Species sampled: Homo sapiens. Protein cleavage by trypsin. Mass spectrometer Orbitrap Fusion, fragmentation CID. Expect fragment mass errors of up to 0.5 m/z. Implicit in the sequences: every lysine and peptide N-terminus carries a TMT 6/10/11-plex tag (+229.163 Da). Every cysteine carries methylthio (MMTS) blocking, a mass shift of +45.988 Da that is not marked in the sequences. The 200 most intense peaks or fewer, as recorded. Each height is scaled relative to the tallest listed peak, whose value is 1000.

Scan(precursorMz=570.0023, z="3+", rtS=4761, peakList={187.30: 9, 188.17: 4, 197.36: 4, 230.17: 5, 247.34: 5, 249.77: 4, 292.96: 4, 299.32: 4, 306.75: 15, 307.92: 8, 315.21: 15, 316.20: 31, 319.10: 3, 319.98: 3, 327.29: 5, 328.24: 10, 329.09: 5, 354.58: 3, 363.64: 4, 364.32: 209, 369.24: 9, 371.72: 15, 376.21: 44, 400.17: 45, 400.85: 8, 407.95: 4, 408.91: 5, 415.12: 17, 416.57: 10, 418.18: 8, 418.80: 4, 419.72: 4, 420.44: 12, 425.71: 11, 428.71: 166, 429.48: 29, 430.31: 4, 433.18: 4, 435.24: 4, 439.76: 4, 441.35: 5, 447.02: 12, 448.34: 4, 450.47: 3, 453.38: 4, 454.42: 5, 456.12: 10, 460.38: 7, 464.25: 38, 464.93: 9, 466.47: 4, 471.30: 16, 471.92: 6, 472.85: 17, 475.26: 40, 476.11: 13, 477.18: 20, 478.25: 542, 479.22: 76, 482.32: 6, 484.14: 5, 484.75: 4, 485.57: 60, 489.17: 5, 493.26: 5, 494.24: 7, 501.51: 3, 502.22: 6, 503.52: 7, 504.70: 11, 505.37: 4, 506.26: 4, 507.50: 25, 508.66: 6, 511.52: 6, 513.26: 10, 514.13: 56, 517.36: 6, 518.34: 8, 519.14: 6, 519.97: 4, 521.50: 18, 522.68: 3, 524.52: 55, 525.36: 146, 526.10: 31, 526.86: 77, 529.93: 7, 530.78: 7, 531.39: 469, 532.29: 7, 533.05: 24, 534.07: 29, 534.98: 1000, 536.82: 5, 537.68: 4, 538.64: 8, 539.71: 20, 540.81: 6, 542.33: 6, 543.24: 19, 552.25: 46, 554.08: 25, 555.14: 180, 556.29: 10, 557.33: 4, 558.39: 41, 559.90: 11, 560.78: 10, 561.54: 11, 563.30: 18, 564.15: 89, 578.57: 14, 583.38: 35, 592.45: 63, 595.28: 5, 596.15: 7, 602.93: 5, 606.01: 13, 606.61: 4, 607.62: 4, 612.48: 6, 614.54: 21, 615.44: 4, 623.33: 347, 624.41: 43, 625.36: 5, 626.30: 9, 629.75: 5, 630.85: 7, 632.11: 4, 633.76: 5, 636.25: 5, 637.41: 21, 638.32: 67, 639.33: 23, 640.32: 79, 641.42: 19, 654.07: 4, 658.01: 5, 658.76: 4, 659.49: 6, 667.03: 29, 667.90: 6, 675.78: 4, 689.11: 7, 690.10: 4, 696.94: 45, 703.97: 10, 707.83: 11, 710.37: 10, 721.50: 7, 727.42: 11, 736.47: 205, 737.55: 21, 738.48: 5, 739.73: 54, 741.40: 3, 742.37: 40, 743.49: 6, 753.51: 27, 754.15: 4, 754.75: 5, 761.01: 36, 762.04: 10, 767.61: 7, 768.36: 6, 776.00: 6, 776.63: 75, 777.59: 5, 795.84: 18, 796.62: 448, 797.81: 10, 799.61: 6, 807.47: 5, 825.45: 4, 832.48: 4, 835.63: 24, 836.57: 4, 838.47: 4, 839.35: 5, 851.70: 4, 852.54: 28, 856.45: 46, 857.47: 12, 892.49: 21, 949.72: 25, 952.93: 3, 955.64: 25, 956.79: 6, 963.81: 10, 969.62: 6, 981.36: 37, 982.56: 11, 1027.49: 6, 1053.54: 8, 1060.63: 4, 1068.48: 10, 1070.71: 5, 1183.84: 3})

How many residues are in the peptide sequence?
10 residues.

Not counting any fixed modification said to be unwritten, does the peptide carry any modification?
Nope.

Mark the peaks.
376.21 [y1 +K] | 525.36 [y2 +C] | 638.32 [y3 +L] | 852.54 [y5 +LT] | 364.32 [b4 2+] | 856.45 [b5 +E] | 428.71 [b5 2+] | 485.57 [b6 2+ +L] | 592.45 [b8 2+ +TL] | 667.03 [b9 2+ +C] | 564.15 [precursor-H2O 3+] | 639.33 [y3 isotope] | 857.47 [b5 isotope]

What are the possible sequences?
1) RILDELTLCK: 99%